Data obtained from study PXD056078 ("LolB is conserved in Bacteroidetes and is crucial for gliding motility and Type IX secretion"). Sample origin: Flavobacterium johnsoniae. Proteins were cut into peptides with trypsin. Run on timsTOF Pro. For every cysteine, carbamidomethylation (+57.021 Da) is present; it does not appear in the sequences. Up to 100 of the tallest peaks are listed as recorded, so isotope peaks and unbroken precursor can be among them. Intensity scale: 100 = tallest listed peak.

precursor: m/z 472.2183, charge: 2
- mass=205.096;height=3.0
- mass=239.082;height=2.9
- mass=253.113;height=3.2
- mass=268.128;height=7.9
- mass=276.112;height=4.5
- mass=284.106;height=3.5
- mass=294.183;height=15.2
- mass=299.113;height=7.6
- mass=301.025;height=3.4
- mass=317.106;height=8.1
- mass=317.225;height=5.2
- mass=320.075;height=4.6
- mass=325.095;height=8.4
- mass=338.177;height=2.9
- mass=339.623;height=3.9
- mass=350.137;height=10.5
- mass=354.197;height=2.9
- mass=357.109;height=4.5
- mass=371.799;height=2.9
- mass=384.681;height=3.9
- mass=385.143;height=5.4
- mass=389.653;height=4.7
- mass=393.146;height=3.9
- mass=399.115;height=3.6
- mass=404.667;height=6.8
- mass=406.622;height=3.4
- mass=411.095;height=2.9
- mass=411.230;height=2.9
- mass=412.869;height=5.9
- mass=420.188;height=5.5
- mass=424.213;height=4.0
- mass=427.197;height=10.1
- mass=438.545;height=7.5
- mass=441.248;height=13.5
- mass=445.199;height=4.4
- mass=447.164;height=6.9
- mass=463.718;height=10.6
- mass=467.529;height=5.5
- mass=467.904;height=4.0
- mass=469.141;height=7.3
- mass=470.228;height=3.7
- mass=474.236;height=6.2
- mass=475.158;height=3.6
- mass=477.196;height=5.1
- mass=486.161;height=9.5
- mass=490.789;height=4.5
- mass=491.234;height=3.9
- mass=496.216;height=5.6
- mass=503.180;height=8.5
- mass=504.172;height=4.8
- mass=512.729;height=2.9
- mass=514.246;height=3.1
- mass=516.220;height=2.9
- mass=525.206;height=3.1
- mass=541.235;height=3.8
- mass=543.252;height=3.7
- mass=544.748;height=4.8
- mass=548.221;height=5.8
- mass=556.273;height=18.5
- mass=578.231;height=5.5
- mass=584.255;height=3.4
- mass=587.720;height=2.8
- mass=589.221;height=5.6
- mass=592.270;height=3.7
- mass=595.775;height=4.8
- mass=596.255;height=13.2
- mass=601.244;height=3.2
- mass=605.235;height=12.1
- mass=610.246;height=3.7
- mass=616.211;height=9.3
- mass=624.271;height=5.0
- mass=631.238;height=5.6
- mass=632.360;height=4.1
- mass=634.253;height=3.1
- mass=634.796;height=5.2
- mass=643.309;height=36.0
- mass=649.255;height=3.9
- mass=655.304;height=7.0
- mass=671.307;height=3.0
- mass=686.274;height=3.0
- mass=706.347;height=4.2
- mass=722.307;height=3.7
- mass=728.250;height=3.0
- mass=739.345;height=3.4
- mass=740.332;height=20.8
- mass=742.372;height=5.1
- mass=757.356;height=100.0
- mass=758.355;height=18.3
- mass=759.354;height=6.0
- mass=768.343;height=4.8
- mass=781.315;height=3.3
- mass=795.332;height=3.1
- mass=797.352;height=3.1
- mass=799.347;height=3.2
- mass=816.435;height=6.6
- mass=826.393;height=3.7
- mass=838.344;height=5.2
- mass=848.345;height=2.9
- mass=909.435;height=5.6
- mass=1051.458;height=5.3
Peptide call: WNSDFFK (confident)
PTMs: none
Theoretical neutral mass: 942.4236 Da
Share of listed intensity explained: 40%
Cleavages seen: 5 of 6
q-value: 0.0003
Protein: tRNA (guanine-N(7)-)-methyltransferase (trmB, A0A1M5GXB0)
Location: 38-44
Ions assigned: [(284.11, "b2-NH3+"), (294.18, "y2+"), (317.11, "int(NSD)"), (350.14, "int(SDF)"), (441.25, "y3+"), (486.16, "b4-NH3+"), (503.18, "b4+"), (556.27, "y4+"), (643.31, "y5+"), (739.35, "y6-H2O+"), (740.33, "y6-NH3+"), (757.36, "y6+"), (758.36, "y6+ 13C"), (759.35, "y6+ 13C2")]